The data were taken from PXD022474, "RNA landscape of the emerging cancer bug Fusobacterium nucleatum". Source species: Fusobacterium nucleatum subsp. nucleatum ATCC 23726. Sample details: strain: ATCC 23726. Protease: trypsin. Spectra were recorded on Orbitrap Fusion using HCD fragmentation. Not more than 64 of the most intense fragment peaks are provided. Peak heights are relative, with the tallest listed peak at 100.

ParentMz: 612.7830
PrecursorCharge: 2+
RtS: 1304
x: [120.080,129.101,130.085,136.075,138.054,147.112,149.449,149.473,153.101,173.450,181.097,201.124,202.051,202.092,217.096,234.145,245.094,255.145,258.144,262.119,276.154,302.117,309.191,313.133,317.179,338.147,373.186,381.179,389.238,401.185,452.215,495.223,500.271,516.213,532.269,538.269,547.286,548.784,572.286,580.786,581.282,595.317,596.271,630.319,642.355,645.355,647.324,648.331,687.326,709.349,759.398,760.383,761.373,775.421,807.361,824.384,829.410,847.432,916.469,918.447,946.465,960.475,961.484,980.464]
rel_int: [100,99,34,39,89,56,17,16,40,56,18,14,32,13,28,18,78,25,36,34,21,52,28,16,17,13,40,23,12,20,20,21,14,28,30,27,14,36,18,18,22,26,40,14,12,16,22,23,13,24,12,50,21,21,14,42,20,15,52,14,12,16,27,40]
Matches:
#1 (ac)-AMGVDITNM(ox)SK, 90%
PTMs: acetylation on the N-terminus and oxidation on M9
Elemental formula: C49H85N13O19S2
Share of listed intensity explained: 41%
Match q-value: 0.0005
Source protein: Lactaldehyde reductase domain protein (dhaT, D5RDY5)
Residues: 70-80
Taxon: Fusobacterium nucleatum
Neutral mass: 1223.551 Da
Fragment ions: 129.10 y1-H2O; 130.09 y1-NH3; 147.11 y1; 234.15 y2; 245.09 b2; 302.12 b3; 381.18 y3; 401.19 b4; 495.22 y4; 516.21 b5; 532.27 y5-CH4SO; 580.79 prec-CH4SO^2+; 581.28 prec-CH4SO^2+ isotope; 596.27 y5; 645.36 y6-CH4SO; 709.35 y6; 760.38 y7-CH4SO; 807.36 y7-NH3; 824.38 y7; 916.47 y9-CH4SO; 980.46 y9